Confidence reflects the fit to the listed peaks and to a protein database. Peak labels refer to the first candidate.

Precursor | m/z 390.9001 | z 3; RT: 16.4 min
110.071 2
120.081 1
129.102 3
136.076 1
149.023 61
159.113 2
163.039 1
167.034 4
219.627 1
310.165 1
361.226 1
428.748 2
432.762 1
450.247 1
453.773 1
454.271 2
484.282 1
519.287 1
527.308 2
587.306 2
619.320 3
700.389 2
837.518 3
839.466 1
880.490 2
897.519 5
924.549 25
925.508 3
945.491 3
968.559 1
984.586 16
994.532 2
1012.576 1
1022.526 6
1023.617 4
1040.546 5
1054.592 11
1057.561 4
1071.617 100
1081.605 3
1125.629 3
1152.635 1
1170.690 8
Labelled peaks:
110.071  Imm-H
120.081  Imm-F
159.113  a2
361.226  b6++
428.748  y6++
450.247  y3
484.282  y7-NH3++
527.308  y8-H2O++
587.306  y4
700.389  y5
839.466  y6-NH3
984.586  y7
1054.592  y8-NH3
1071.617  y8
1170.690  p
Sequence: VSKRLHQRF
ID confidence: 0.99
Elemental formula: C52H87N19O12
Precursor mass error: +0.3 ppm
Share of listed intensity explained: 50%
Cleavages seen: 6 of 8
Protein match: Paired amphipathic helix protein Sin3a (SIN3A, Q96ST3)
Protein positions: 1202-1210
Measured neutral mass: 1169.678 Da
Residues whose order the peaks leave open: Q7-F9

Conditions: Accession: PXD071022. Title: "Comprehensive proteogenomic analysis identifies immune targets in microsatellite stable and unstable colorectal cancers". The origin of the sample is Homo sapiens. Sample details: material: primary tumor tissue (colon); clinical group: colorectal adenocarcinoma; extract: HLA class I peptides (W6/32 immunoprecipitation). Take into account that no protease digestion was applied to these peptides. The peptides were measured on Orbitrap Ascend.